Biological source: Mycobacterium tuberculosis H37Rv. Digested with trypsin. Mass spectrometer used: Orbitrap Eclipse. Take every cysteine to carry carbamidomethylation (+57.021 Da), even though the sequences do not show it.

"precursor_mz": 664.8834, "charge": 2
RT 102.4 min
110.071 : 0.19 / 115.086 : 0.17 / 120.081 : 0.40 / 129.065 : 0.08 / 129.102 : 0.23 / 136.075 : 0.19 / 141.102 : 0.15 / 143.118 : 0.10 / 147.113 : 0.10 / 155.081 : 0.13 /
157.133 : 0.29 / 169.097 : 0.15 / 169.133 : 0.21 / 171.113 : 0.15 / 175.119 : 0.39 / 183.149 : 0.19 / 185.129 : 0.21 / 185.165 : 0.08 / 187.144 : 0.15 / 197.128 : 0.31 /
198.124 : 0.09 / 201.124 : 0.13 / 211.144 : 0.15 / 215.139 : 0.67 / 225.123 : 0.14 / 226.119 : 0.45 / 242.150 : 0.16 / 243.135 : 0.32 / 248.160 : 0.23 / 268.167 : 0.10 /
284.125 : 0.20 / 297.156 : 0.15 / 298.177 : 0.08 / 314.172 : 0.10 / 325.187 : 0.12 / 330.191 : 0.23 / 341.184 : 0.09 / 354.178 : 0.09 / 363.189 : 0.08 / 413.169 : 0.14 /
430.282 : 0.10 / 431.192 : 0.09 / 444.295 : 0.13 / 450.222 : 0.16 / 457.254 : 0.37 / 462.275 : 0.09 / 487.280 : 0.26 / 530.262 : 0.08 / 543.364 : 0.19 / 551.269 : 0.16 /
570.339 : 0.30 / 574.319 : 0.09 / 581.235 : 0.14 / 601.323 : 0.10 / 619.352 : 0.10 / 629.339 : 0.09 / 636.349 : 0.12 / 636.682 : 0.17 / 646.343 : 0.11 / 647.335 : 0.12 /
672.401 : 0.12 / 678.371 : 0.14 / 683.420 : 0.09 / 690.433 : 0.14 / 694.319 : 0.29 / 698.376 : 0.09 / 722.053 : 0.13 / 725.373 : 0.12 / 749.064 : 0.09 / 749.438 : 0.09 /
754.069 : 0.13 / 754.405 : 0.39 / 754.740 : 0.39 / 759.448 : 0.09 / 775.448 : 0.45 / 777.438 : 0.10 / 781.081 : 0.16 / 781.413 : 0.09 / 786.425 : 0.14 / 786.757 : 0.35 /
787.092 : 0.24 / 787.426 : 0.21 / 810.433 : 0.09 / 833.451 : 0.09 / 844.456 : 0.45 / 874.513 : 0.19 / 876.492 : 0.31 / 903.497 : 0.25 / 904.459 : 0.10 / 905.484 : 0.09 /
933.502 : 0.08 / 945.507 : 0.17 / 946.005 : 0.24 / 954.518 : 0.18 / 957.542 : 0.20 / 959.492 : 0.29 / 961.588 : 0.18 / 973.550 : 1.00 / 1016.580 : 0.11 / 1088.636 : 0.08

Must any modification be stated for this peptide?
No, none.

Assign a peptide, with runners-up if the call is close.
#1 ELLPGEFVVVAR	almost certain, 99%

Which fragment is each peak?
175.12 is y1, 444.30 is y4, 543.36 is y5, 690.43 is y6, 876.49 is y8, 973.55 is y9, 487.28 is y9(2+), 243.14 is b2, 225.12 is b2-H2O, 215.14 is a2, 268.17 is LPG internal, 284.13 is PGE internal, 431.19 is PGEF internal, 530.26 is PGEFV internal, 120.08 is imm. F

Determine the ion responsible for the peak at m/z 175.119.
For m/z 175.119, the assignment is y1: the last residue (R), charge 1+.